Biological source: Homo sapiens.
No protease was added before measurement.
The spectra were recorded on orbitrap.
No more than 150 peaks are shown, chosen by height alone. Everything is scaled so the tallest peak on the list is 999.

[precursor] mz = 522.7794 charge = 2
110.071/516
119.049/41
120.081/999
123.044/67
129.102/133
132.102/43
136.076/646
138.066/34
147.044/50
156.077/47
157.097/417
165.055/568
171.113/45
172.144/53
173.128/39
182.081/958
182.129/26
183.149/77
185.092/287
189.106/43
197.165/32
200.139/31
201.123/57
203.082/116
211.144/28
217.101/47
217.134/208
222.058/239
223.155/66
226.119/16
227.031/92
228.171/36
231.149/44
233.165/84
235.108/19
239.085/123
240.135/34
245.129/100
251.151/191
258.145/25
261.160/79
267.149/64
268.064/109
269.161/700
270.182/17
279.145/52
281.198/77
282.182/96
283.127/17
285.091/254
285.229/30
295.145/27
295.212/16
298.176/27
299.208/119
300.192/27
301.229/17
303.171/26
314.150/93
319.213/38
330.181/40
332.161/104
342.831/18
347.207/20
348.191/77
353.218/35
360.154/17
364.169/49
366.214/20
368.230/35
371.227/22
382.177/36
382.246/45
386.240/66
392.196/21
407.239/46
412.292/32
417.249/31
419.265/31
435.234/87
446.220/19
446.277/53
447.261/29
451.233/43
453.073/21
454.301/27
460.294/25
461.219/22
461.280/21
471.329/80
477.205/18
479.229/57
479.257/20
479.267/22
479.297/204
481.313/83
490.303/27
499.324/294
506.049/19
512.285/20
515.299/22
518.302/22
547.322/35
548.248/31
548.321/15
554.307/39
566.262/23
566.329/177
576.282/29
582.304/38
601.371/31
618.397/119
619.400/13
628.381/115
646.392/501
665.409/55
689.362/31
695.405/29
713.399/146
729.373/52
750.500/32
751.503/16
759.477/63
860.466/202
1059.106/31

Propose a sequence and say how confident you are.
* SPFFSPIHL: very high

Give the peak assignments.
110.07 (H immonium) | 120.08 (F immonium) | 132.10 (y1) | 157.10 (a2) | 185.09 (b2) | 251.15 (y2-H2O) | 269.16 (y2) | 298.18 (SPI internal) | 314.15 (b3-H2O) | 332.16 (b3) | 364.17 (FFS-H2O internal) | 382.18 (FFS internal) | 382.25 (y3) | 392.20 (PFF internal) | 435.23 (SPIH internal) | 451.23 (a4) | 461.22 (b4-H2O) | 479.23 (b4) | 479.27 (y8^2) | 479.30 (y4) | 548.25 (b5-H2O) | 566.26 (b5) | 566.33 (y5) | 576.28 (PFFSP internal) | 689.36 (PFFSPI internal) | 713.40 (y6) | 860.47 (y7)
Another precursor seems to contribute: KAVSLFLCY (2+), giving 182.08 (y1) | 200.14 (b2) | 285.09 (y2) | 299.21 (b3) | 386.24 (b4) | 499.32 (b5) | 646.39 (b6) | 759.48 (b7)